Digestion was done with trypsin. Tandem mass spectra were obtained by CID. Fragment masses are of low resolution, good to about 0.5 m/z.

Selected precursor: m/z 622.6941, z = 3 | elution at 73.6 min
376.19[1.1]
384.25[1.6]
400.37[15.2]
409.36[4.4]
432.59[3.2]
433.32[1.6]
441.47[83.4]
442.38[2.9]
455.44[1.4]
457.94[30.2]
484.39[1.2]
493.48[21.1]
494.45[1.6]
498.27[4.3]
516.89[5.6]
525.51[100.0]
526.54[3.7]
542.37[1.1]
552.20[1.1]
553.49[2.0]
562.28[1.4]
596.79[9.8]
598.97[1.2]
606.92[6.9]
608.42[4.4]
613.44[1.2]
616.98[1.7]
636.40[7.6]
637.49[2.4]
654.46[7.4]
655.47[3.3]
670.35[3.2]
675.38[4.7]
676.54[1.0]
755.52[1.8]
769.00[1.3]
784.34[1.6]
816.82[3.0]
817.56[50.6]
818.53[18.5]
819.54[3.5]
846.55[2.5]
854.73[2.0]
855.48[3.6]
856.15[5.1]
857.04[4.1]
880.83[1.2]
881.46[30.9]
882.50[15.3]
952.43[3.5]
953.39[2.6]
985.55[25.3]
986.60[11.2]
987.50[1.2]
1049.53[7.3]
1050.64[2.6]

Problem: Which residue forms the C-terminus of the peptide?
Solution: It is arginine (R).

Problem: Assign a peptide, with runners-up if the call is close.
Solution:
* (+229.16)-LPLTYPAPNGDPILR: 99%

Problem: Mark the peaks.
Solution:
525.51 y10(2+)
441.47 y8(2+)
817.56 b5
881.46 y8
457.94 b6(2+)
985.55 b7
493.48 b7(2+)
818.53 b5 iso1
882.50 y8 iso1
986.60 b7 iso1
636.40 b4-H2O
654.46 b4
1049.53 y10
606.92 y11(2+)
498.27 y4
952.43 y9
655.47 b4 iso1
670.35 y6
953.39 y9 iso1
1050.64 y10 iso1
846.55 b14(2+)
637.49 b4-H2O iso1
553.49 b3

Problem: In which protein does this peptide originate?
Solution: Protein unc-13 homolog D (Unc13d, B2RUP2, Mus musculus), residues 1041 to 1055.

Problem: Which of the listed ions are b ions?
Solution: b3, b4, b5, b6, b7 and b14.

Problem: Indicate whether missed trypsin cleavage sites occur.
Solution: No, none.

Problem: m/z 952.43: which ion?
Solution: What appears at m/z 952.43 is y9, namely the last 9 residues (APNGDPILR), charge 1+.